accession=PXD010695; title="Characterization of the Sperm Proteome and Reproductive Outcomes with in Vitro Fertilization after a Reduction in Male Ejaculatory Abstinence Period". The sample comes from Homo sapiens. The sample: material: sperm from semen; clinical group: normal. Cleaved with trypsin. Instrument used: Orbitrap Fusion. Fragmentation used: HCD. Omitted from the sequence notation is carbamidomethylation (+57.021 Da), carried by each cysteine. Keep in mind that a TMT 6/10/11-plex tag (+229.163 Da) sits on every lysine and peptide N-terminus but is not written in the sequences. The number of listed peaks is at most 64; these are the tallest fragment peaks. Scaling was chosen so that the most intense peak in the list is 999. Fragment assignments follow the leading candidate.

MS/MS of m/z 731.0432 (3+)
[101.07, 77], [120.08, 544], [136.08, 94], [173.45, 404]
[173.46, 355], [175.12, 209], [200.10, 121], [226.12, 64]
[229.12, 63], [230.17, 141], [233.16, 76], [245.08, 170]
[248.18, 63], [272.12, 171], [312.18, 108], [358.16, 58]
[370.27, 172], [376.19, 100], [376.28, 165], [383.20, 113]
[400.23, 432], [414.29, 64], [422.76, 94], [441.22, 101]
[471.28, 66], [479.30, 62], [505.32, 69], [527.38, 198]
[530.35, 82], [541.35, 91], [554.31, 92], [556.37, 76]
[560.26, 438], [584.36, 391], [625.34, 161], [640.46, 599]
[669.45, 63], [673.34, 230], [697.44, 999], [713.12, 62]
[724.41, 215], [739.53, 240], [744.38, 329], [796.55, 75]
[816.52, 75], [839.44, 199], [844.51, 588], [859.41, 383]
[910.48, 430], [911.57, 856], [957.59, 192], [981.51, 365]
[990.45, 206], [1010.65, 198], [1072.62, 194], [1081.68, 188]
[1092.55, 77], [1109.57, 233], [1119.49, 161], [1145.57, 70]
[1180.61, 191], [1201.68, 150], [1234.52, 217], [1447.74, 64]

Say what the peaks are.
697.44 b5, 844.51 b6, 120.08 imm F, 560.26 y4, 400.23 y3, 584.36 b4, 859.41 y7, 744.38 y6, 673.34 y5, 1234.52 y10, 175.12 y1, 990.45 y8, 1072.62 b8, 957.59 b7, 272.12 y4-NH3²⁺, 245.08 int(DE), 1119.49 y9, 1201.68 b9, 230.17 intact tag, 383.20 y3-NH3, 376.19 int(FLD), 101.07 imm Q, 556.37 a4, 816.52 a6, 471.28 b3, 1447.74 b11, 226.12 int(PQ), 229.12 int(LD), 669.45 a5, 358.16 int(LDE)

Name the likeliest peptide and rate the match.
GPSLLFLDEMDALCPQR - 0.99
Likely also present: ALLLVGDVAQAADVAIEHR/3 at m/z 730.75, with 312.18 y2, 414.29 b2, 441.22 y3, 527.38 b3, 554.31 y4, 625.34 y5, 640.46 b4, 724.41 y6, 739.53 b5, 796.55 b6, 839.44 y7, 910.48 y8, 911.57 b7, 981.51 y9, 1010.65 b8, 1081.68 b9, 1109.57 y10, 1180.61 y11